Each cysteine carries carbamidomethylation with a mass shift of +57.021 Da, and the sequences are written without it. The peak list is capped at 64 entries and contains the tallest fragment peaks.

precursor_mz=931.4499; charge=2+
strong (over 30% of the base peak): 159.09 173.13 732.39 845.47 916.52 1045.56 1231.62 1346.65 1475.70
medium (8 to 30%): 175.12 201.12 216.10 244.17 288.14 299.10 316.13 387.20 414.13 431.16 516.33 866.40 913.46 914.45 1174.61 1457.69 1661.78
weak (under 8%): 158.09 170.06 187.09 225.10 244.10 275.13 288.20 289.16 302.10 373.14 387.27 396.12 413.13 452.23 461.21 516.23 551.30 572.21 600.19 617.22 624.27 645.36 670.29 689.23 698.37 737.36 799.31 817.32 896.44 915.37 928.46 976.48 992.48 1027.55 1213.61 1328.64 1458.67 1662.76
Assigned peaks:
- 175.12: y1
- 288.20: y2
- 387.27: y3
- 645.36: y5
- 732.39: y6
- 845.47: y7
- 916.52: y8
- 1045.56: y9
- 1174.61: y10
- 1231.62: y11
- 1346.65: y12
- 1475.70: y13
- 1661.78: y14
- 201.12: b2
- 387.20: b3
- 158.09: y1-NH3
- 1027.55: y9-H2O
- 1213.61: y11-H2O
- 1328.64: y12-H2O
- 1457.69: y13-H2O
- 1458.67: y13-NH3
- 670.29: b6-H2O
- 173.13: a2
- 288.14: int. WE-CO
- 302.10: int. EDG
- 316.13: int. WE
- 431.16: int. WED
- 159.09: imm. W
Sequence: SIWEDGEEALSEEVLR - 0.99
Modifications: none; Chemical formula: C80H124N20O31; Calculated monoisotopic mass: 1860.8741 Da; Precursor error: +6.0 ppm; Cleavages seen: 13 of 15; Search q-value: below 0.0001; Source protein: AAA+ ATPase domain-containing protein (A0A8R2AK78); Protein positions: 40-55; Measured neutral mass: 1860.885 Da

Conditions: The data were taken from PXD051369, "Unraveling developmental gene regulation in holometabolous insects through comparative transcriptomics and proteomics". Species of origin: Bombyx mori. Recorded for this sample: material: whole animal; time: egg, freshly laid (white); stage: egg. Protease for the digest: trypsin. MS/MS on Orbitrap Exploris 480, fragmentation by HCD.